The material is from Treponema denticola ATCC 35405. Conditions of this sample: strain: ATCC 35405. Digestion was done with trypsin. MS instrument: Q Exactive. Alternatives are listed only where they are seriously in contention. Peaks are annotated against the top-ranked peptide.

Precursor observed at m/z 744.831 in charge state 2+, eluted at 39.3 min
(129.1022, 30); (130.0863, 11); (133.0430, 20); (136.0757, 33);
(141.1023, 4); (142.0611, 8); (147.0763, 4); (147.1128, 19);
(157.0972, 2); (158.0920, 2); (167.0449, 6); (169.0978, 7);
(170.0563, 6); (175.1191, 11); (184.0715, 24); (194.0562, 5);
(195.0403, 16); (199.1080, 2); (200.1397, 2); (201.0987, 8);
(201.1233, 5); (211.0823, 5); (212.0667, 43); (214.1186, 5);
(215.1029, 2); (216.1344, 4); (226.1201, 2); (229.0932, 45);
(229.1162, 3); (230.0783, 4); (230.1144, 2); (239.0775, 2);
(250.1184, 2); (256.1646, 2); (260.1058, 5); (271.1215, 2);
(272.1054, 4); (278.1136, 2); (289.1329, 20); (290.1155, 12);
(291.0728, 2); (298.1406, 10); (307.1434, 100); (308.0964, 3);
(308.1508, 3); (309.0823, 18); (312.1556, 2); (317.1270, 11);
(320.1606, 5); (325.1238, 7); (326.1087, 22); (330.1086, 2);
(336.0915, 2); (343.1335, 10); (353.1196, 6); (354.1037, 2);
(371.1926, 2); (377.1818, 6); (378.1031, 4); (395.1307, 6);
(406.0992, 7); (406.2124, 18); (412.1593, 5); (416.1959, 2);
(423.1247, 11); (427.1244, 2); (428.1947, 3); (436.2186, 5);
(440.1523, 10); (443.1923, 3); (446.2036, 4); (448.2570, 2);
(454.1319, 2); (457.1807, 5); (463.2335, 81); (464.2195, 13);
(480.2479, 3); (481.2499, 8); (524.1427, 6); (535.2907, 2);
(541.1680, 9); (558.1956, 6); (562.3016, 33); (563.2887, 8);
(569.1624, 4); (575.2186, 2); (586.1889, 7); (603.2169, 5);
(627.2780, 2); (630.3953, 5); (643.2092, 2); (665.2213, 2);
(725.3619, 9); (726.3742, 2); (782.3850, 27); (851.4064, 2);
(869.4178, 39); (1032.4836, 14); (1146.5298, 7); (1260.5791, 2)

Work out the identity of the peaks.
129.1022: y1-H2O
130.0863: y1-NH3
133.0430: imm(C(cam))
136.0757: imm(Y)
147.1128: y1
157.0972: internal-VG
201.0987: a2
211.0823: b2-H2O
212.0667: b2-NH3
229.0932: b2
250.1184: internal-NY-CO
256.1646: internal-VGV
260.1058: internal-VC(+57.02)
278.1136: internal-NY
289.1329: y2-H2O
290.1155: y2-NH3
307.1434: y2
317.1270: internal-GVC(+57.02)
320.1606: internal-GYV
325.1238: b3-H2O
326.1087: b3-NH3
343.1335: b3
377.1818: internal-GYVG
406.2124: y3
416.1959: internal-VGVC(+57.02)
440.1523: b4-NH3
446.2036: y4-NH3
457.1807: b4
463.2335: y4
562.3016: y5
603.2169: b5-NH3
725.3619: y6
782.3850: y7
851.4064: y8-H2O
869.4178: y8
1032.4836: y9
1146.5298: y10
1260.5791: y11

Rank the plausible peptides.
NNNNYSGYVGVC(+57.02)K
Confidence: almost certain